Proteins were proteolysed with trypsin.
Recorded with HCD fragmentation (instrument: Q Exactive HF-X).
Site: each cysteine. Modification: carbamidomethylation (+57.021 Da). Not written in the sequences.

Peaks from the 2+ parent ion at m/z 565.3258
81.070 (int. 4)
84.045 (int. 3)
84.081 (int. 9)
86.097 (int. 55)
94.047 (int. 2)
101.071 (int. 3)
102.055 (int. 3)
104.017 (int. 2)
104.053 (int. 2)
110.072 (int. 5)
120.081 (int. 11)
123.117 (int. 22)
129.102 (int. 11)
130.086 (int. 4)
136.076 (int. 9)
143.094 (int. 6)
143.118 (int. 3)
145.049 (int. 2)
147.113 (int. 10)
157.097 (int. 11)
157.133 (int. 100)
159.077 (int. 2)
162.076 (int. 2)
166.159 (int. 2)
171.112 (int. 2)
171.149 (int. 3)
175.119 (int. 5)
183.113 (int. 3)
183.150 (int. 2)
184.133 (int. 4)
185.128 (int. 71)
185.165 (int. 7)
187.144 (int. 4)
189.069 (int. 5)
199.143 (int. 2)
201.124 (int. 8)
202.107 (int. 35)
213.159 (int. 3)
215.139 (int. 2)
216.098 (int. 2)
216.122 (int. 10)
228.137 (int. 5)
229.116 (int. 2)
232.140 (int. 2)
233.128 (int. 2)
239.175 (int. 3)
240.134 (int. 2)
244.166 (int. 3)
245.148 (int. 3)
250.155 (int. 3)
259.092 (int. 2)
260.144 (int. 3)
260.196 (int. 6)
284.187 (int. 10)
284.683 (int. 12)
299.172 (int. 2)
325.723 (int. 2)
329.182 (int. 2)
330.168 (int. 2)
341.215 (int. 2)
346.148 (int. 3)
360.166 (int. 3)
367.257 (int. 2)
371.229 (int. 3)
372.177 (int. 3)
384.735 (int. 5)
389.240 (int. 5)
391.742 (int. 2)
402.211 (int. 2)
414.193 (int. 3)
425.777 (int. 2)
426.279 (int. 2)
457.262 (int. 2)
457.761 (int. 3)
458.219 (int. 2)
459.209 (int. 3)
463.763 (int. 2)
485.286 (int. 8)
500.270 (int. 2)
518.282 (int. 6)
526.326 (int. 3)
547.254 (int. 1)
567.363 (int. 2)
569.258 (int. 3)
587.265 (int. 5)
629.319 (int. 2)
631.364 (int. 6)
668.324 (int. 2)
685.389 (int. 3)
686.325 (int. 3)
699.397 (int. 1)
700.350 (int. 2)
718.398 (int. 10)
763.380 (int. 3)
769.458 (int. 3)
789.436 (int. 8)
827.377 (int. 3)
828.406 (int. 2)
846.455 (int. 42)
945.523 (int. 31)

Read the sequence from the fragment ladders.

Converting the precursor at m/z 565.3258 (2+) to neutral mass gives 1128.637 Da.

y fragments, read from the C-terminus, starting with one water and one proton (19.018):
y1 147.113: +128.095 = K
y2 260.196: +113.083 = L/I
y3 389.240: +129.044 = E
y4 518.282: +129.042 = E
y5 631.364: +113.082 = L/I
y6 718.398: +87.034 = S
y7 789.436: +71.038 = A
y8 846.455: +57.019 = G
y9 945.523: +99.068 = V
Going from the last y ion to the whole peptide (MH+): 184.12 = a gap that fits A + L/I (order open)

b fragments, read from the N-terminus, starting with one proton (1.007):
b2 185.128: +184.121 = a gap that fits A + L/I (order open)
b 341.215: +156.087 = a gap that fits R, or G + V (order open)

Together the steps give (184.121 Da)VGASLEELK, with each open stretch written as its mass. Read L as L or I.

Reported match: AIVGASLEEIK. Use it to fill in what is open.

184.121 = AI (calculated 184.121)
Calculated mass 1128.639 Da; observed 1128.637 Da.

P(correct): 0.99
Annotation:
  84.045 E-H2O immonium
  84.081 K-NH3 immonium
  86.097 L/I immonium
  102.055 E immonium
  129.102 y(1)-H2O
  130.086 y(1)-NH3
  147.113 y(1)
  157.097 int(VG)
  157.133 a(2)
  159.077 int(AS)
  183.113 int(SL-H2O)
  185.128 b(2)
  185.165 int(IV-CO)
  201.124 int(SL)
  213.159 int(IV)
  216.098 int(GAS)
  259.092 int(EE)
  260.196 y(2)
  329.182 int(GASL)
  330.168 int(SLE)
  341.215 b(4)
  371.229 y(3)-H2O
  372.177 int(LEE)
  389.240 y(3)
  459.209 int(SLEE)
  500.270 y(4)-H2O
  518.282 y(4)
  631.364 y(5)
  718.398 y(6)
  789.436 y(7)
  846.455 y(8)
  945.523 y(9)